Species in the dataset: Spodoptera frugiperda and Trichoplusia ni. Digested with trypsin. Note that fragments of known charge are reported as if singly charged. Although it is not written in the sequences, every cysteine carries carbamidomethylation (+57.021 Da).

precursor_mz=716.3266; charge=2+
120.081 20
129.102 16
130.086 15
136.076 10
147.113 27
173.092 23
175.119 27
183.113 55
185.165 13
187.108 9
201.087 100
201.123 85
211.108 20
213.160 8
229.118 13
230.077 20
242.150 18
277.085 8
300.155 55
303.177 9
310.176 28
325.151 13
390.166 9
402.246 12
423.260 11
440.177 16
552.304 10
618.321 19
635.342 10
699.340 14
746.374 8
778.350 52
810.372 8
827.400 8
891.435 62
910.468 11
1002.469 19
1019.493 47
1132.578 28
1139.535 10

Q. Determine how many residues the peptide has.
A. Peptide length = 11 residues.

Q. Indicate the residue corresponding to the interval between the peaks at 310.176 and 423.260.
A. The observed gap, 113.084, agrees with the residue mass of leucine or isoleucine (L/I), 113.084.

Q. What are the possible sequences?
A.
* EVNDFQM(ox)ELYK (prob. 0.99)

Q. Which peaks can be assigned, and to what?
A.
- 147.113: y1
- 310.176: y2
- 423.260: y3
- 552.304: y4
- 699.340: y5
- 827.400: y6
- 229.118: b2
- 129.102: y1-H2O
- 130.086: y1-NH3
- 635.342: y5-CH4SO
- 810.372: y6-NH3
- 910.468: y7-CH4SO
- 1139.535: y9-CH4SO
- 211.108: b2-H2O
- 325.151: b3-H2O
- 440.177: b4-H2O
- 201.123: a2
- 390.166: internal M(ox)EL
- 120.081: immonium F
- 136.076: immonium Y

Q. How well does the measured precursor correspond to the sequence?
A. m/z (calc) = 716.3267; error = -0.1 ppm.

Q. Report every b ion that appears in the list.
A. b2.